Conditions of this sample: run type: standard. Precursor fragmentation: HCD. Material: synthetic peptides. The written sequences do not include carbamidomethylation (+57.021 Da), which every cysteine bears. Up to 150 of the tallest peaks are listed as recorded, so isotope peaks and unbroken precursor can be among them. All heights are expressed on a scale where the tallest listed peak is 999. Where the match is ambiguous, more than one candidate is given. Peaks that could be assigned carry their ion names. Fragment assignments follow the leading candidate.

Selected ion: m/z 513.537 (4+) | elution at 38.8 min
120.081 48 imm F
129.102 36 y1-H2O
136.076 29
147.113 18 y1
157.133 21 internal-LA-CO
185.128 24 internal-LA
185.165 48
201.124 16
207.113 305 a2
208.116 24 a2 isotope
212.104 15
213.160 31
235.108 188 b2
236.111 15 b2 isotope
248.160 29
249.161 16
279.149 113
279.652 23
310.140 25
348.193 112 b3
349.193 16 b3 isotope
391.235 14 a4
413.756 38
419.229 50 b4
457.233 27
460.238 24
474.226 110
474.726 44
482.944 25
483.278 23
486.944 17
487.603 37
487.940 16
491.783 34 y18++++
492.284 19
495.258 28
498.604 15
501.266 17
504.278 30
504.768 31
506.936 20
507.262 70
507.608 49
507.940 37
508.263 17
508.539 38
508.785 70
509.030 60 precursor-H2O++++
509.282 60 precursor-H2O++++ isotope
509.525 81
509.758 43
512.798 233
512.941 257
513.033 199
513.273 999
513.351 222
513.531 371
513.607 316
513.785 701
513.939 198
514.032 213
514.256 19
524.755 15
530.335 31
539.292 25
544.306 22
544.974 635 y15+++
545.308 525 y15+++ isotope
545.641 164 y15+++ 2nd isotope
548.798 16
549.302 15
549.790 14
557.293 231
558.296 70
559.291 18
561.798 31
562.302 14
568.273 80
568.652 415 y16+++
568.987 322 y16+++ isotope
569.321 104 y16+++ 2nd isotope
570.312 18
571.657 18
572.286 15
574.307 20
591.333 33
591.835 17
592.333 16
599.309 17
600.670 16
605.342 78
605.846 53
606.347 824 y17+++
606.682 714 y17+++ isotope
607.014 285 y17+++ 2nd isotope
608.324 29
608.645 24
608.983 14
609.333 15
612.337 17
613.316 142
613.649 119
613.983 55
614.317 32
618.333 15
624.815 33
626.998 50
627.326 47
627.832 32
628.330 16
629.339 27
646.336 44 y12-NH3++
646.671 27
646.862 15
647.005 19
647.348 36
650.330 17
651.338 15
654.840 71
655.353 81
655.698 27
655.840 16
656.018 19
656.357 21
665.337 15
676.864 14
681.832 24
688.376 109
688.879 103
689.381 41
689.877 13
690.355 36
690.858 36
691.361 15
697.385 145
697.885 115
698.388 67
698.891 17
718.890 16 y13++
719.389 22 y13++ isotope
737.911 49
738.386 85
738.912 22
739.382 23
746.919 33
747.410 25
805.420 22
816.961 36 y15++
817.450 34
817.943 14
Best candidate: SFLAPVKPINFVSSSSRSK (0.90)
Chemical formula: C93H151N25O27; Monoisotopic mass: 2050.1211 Da; Explained intensity: 39%; Observed mass: 2050.119 Da; Order taken from the database: P5-V6, K7-S18